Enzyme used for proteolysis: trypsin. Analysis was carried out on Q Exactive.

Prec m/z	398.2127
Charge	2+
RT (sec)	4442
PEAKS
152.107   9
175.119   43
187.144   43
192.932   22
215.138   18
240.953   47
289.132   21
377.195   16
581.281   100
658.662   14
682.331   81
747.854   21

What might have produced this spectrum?
* LTGFAMR	99%

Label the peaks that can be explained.
175.119	y(1)
187.144	a(2)
215.138	b(2)
289.132	y(2)-NH3
377.195	y(3)
581.281	y(5)
682.331	y(6)

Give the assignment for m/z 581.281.
m/z: 581.281 | Ion: y(5) | Description: the last 5 residues (GFAMR), charge 1+

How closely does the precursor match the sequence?
The m/z calculates to 398.2127, so the error is -0.1 ppm.

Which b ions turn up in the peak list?
b2.

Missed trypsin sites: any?
Count: 0.